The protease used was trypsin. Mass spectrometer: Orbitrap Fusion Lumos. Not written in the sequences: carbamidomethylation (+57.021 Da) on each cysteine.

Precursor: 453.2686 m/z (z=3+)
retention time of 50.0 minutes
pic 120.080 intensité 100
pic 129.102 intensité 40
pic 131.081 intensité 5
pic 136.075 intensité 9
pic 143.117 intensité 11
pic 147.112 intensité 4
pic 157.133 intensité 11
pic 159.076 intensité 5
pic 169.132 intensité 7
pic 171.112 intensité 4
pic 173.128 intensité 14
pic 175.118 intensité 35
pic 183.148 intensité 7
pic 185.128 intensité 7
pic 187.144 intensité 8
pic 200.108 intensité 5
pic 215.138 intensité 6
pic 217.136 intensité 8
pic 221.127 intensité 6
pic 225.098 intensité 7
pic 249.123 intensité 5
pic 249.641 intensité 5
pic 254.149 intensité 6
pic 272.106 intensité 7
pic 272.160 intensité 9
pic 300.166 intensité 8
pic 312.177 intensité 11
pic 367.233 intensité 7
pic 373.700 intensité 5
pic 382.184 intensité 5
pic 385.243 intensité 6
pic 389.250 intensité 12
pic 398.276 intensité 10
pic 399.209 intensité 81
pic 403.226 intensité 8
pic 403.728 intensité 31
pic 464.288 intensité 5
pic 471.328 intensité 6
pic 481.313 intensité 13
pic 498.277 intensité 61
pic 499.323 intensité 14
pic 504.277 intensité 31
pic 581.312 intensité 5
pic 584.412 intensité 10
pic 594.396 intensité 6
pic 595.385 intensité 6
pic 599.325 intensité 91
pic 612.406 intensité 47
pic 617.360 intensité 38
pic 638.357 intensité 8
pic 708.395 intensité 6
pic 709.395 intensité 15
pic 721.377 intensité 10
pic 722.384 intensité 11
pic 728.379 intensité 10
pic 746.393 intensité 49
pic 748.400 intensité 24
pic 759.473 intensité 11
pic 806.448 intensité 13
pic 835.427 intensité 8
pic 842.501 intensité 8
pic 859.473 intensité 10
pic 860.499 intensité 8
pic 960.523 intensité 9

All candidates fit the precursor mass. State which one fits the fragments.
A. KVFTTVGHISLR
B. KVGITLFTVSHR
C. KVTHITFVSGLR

Select B (KVGITLFTVSHR).

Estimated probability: 99%
Interpreted peaks: 175.118 y1, 312.177 y2, 399.209 y3, 200.108 y3++, 498.277 y4, 249.641 y4++, 599.325 y5, 300.166 y5++, 746.393 y6, 373.700 y6++, 859.473 y7, 960.523 y8, 398.276 b4, 499.323 b5, 612.406 b6, 759.473 b7, 382.184 y3-NH3, 581.312 y5-H2O, 728.379 y6-H2O, 481.313 b5-H2O, 594.396 b6-H2O, 595.385 b6-NH3, 471.328 a5, 584.412 a6, 143.117 internal GI-CO, 171.112 internal GI, 187.144 internal IT-CO, 215.138 internal IT, 221.127 internal FT-CO, 225.098 internal SH, 249.123 internal FT, 254.149 internal GIT-H2O, 272.160 internal GIT, 385.243 internal GITL, 120.080 immonium F